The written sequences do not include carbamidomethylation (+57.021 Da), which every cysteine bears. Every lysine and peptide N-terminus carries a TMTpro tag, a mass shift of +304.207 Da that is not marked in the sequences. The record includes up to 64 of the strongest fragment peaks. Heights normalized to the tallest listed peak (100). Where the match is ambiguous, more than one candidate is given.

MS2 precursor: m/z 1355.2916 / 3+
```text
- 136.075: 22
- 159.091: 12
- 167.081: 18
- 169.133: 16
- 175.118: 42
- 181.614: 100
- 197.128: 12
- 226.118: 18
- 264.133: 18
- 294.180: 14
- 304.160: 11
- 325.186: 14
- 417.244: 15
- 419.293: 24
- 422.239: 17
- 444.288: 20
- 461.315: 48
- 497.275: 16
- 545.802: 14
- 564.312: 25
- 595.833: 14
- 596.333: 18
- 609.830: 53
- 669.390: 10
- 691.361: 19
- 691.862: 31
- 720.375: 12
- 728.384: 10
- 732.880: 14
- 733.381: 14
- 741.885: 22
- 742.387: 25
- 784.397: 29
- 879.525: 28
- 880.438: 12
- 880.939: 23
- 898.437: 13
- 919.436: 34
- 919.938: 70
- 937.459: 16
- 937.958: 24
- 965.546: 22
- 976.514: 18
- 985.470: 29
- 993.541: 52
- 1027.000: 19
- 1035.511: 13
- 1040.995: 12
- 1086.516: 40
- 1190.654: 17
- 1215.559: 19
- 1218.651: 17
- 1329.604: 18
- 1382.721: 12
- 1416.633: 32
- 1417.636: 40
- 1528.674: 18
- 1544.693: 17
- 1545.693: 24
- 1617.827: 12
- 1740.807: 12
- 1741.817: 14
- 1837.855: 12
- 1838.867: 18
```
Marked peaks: [(175.118, "y1 +R"), (304.160, "y2 +E"), (417.244, "y3 +L"), (564.312, "y4 +F"), (784.397, "y6 +GY"), (898.437, "y7 +N"), (985.470, "y8 +S"), (1086.516, "y9 +T"), (1215.559, "y10 +E"), (1329.604, "y11 +N"), (1416.633, "y12 +S"), (1544.693, "y13 +Q"), (1740.807, "y15 +PV"), (1837.855, "y16 +P"), (919.436, "y16²⁺"), (461.315, "b1 +R"), (993.541, "b6"), (497.275, "b6²⁺"), (545.802, "b7²⁺ +P"), (1218.651, "b8 +Q"), (609.830, "b8²⁺"), (691.361, "b9²⁺ +Y"), (741.885, "b10²⁺ +T"), (880.438, "b12²⁺ +YN"), (937.459, "b13²⁺ +N"), (976.514, "b6-NH3"), (732.880, "b10-H2O²⁺"), (965.546, "a6"), (1190.654, "a8"), (169.133, "int PV-CO"), (197.128, "int PV"), (226.118, "int PQ"), (294.180, "int PPV"), (325.186, "int PVQ"), (422.239, "int PPVQ"), (136.075, "immonium Y"), (159.091, "immonium W"), (691.862, "b9²⁺ iso1"), (733.381, "b10-H2O²⁺ iso1"), (742.387, "b10²⁺ iso1"), (880.939, "b12²⁺ iso1"), (919.938, "y16²⁺ iso1"), (937.958, "b13²⁺ iso1"), (1417.636, "y12 iso1"), (1545.693, "y13 iso1"), (1741.817, "y15 iso1"), (1838.867, "y16 iso1")]
Putative IDs: {"RPYTGNPQYTYNNWS(+79.97)PPVQSNETSNGYFLER": "99%"}
Calculated monoisotopic mass: 4062.8499 Da; Explained intensity: 75%; Bond coverage: 22 of 30; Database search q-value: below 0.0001; Protein match: Ubiquitin carboxyl-terminal hydrolase 9X (USP9X, Q93008); Location: 2429-2459

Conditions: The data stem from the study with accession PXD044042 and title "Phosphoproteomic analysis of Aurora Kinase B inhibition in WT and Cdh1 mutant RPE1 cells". The sample is from Homo sapiens. The sample: strain: RPE1; material: cells; tmt mix: wild type and Cdh1 mutant, barasertib and untreated. The proteins had been digested by trypsin. Instrument: Orbitrap Eclipse, HCD.